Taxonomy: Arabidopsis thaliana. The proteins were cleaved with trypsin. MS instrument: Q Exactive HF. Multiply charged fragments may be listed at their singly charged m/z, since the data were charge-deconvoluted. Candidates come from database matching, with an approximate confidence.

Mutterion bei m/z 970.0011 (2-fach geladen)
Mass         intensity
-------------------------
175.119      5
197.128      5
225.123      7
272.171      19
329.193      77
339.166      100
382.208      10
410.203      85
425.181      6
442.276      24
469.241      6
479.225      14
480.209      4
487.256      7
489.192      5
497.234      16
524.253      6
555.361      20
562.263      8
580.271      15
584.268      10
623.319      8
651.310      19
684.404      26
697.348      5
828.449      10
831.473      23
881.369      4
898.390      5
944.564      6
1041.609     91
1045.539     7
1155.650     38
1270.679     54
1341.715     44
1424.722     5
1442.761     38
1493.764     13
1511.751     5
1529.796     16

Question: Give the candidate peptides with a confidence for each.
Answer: {"[Gln->pyro-Glu]-QINASTADNPLFEILGPR": 0.99}

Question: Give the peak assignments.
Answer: y1 175.119; a2 197.128; b2 225.123; y2 272.171; y3 329.193; b3 339.166; a4 382.208; b4 410.203; y4 442.276; a5 469.241; b5-H2O 479.225; b5-NH3 480.209; internal PLFE 487.256; b5 497.234; y5 555.361; b6-H2O 580.271; b7-H2O 651.310; y6 684.404; y7 831.473; b9-NH3 881.369; b9 898.390; y8 944.564; y9 1041.609; y10 1155.650; y11 1270.679; y12 1341.715; y13 1442.761; y14 1529.796

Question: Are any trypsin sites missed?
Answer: No.